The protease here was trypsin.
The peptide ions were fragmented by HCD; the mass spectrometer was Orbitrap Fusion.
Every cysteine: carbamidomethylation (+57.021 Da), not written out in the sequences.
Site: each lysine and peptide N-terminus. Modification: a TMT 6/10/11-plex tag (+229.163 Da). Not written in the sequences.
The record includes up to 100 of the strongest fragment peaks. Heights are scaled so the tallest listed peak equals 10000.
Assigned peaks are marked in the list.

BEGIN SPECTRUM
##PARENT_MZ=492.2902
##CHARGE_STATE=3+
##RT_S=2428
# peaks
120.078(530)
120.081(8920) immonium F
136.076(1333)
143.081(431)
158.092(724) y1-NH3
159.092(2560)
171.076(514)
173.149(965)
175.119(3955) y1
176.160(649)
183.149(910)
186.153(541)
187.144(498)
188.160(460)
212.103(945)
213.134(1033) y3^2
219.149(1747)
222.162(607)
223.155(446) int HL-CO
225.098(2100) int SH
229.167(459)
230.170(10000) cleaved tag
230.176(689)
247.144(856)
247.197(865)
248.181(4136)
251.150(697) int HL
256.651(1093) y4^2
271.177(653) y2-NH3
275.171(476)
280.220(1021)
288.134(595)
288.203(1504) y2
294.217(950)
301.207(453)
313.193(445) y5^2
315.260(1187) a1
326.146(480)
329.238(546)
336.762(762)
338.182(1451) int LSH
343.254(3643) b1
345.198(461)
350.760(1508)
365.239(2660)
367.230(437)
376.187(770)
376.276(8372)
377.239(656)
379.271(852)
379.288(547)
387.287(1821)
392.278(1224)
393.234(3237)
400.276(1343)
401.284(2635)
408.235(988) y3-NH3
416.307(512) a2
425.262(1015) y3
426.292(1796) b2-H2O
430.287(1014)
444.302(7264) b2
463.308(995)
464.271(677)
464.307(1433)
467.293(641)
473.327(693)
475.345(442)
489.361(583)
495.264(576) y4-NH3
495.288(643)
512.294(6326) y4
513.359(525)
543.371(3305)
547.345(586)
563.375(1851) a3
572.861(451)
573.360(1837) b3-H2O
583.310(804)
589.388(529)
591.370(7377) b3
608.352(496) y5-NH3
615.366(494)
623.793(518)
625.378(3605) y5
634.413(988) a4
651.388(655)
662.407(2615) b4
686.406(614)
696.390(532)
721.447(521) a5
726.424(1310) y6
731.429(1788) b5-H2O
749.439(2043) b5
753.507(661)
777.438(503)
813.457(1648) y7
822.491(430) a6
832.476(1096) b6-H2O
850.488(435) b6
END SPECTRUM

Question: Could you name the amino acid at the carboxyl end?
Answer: It is arginine (R).

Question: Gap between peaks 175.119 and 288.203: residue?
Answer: They sit 113.084 apart, and that matches leucine or isoleucine (L/I) (residue mass 113.084).

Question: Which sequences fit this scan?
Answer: {"LTFASTLSHLR": "confident"}

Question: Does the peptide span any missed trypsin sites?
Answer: Missed cleavages: none.

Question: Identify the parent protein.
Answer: DNA-directed RNA polymerase subunit beta (Polr2b, A6JCV0), residues 473 to 483.

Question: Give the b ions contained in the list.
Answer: b1, b2, b3, b4, b5 and b6.

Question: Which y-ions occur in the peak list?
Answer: y1, y2, y3, y4, y5, y6 and y7.